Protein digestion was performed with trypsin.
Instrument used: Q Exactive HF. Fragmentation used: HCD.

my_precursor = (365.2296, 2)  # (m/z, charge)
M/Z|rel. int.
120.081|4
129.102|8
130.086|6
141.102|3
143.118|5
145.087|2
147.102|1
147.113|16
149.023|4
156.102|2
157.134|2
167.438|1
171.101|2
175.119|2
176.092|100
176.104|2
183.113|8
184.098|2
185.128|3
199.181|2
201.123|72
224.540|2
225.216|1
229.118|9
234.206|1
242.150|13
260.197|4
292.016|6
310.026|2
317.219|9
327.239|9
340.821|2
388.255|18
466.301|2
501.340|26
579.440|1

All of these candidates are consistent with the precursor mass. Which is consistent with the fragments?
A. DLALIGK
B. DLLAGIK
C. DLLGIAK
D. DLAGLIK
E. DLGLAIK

B = DLLAGIK. The b and y ions that match come to 4 for A, 6 for B, 4 for C, 4 for D and 4 for E.

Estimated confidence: strong
What each peak is: 129.10 y1-H2O, 130.09 y1-NH3, 147.11 y1, 157.13 LA-CO internal, 185.13 LA internal, 201.12 a2, 229.12 b2, 242.15 LAG internal, 260.20 y2, 317.22 y3, 388.26 y4, 501.34 y5